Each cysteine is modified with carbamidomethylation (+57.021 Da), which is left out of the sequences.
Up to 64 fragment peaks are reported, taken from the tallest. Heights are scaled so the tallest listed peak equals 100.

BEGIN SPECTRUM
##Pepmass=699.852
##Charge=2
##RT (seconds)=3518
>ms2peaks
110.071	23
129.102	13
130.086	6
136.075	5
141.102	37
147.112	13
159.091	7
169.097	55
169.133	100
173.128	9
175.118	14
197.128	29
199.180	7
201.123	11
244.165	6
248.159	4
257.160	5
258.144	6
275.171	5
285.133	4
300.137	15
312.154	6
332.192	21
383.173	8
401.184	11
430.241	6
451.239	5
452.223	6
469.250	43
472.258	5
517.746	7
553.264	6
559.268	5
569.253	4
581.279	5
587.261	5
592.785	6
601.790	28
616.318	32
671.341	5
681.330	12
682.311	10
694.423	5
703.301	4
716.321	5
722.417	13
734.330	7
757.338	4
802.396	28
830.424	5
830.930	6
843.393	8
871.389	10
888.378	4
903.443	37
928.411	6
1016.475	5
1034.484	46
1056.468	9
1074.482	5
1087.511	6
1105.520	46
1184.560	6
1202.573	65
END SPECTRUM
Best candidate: PVPAMTWFHGQK, confident, 99%
PTMs: none | Chemical formula: C66H95N17O15S | Monoisotopic mass: 1397.6914 Da | Share of listed intensity explained: 78% | Protein match: Titin (TTN, Q8WZ42) | Organism: Homo sapiens | Observed mass: 1397.689 Da | Order not shown by the fragments: P1-V2
Peak identities:
mz,ion
110.071,imm H
129.102,y1-H2O
130.086,y1-NH3
141.102,int. PA-CO
147.112,y1
159.091,imm W
169.097,int. PA
169.133,a2
197.128,b2
257.160,y2-H2O
258.144,y2-NH3
275.171,y2
285.133,int. FH
300.137,int. PAM
332.192,y3
401.184,int. PAMT
451.239,y4-H2O
452.223,y7++
469.250,y4
517.746,y8++
553.264,y9++
587.261,int. PAMTW
592.785,y10-H2O++
601.790,y10++
616.318,y5
734.330,int. PAMTWF
802.396,y6
903.443,y7
1016.475,y8-H2O
1034.484,y8
1087.511,y9-H2O
1105.520,y9
1184.560,y10-H2O
1202.573,y10

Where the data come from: Sampled organism(s): Homo sapiens. Cleavage enzyme: trypsin. Peptides were fragmented with HCD.